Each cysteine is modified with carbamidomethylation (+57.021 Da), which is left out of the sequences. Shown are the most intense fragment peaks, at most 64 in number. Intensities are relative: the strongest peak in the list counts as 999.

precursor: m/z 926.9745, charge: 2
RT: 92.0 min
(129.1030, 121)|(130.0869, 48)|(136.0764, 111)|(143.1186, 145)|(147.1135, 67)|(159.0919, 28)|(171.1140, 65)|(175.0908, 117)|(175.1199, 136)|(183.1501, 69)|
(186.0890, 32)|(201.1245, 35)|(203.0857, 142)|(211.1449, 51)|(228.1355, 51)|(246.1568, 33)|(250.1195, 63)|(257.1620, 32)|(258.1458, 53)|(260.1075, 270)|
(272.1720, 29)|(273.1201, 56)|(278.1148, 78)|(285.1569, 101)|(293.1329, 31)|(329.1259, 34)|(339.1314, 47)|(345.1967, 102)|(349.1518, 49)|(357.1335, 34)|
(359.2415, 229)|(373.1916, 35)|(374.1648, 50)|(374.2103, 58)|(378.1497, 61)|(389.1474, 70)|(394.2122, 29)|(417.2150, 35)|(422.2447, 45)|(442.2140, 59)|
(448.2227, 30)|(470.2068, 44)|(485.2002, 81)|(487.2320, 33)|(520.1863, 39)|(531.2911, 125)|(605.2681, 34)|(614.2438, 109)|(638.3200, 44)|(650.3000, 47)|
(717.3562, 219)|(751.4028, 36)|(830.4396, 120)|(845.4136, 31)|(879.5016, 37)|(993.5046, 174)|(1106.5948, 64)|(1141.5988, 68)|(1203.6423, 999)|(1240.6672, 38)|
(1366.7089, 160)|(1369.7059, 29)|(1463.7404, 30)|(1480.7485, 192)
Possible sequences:
* AMGINYPIYLGEGDIAR | 99%
Formula: C83H129N21O25S
Calculated mass: 1851.9189 Da
Error: +8.4 ppm
Share of listed intensity explained: 71%
Organism: Kuenenia stuttgartiensis
Neutral mass: 1851.934 Da
Matched peaks: y11 (1203.6423); b3 (260.1075); y3 (359.2415); y7 (717.3562); y13 (1480.7485); y9 (993.5046); y12 (1366.7089); internal GI-CO (143.1186); b2 (203.0857); y1 (175.1199); y5 (531.2911); y8 (830.4396); a2 (175.0908); imm Y (136.0764); a4 (345.1967); internal GIN (285.1569); internal NY (278.1148); internal PI-CO (183.1501); internal GI (171.1140); y10 (1106.5948); internal NY-CO (250.1195); internal YPI (374.2103); internal IN (228.1355); internal PI (211.1449); b6 (650.3000); b5-NH3 (470.2068); b4 (373.1916); y2 (246.1568); b5 (487.2320); internal GINY (448.2227)

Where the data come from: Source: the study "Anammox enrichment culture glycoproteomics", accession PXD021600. Organisms in this study: Candidatus Kuenenia stuttgartensis and Candidatus Brocadia sapporoensis. Conditions of this sample: material: enrichment culture biomass. Digestion: trypsin. Which instrument and fragmentation? Q Exactive and HCD.